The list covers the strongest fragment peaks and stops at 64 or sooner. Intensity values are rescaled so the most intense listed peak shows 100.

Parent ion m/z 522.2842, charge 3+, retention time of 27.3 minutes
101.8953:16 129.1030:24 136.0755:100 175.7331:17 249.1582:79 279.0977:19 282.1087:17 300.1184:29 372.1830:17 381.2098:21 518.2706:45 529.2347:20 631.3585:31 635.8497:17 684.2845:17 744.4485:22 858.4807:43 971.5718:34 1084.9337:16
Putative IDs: {"IYDTTLNIIHYAK": "99%"}
Error: +0.7 ppm
Intensity explained: 75%
Cleavages seen: 6 of 12
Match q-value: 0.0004
Residues the ladder does not order: I1-T5, Y11-K13
Annotation: y1-H2O = 129.1030; immonium Y = 136.0755; a2 = 249.1582; int. YD = 279.0977; y3 = 381.2098; y4 = 518.2706; y5 = 631.3585; y11-H2O++ = 635.8497; y6 = 744.4485; y7 = 858.4807; y8 = 971.5718

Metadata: The analysed material came from Eubacterium maltosivorans. Eubacterium maltosivorans, a human gut bacterium, was grown on different quaternary amines (carnitine, choline, betaine) and a further condition to identify proteins such as trimethylamine methyltransferases and bacterial microcompartment proteins involved in their degradation. Each condition was done in two biological replicates and analysed by shotgun proteomics. Conditions of this sample: material: cells; medium: basal medium with 2.5 g/L peptone and 2.5 g/L yeast extract; treatment: betaine; dose: 20 mM; time: late exponential phase. enzyme=trypsin. The mass spectrometer used was Orbitrap Exploris 480, with HCD as the fragmentation method.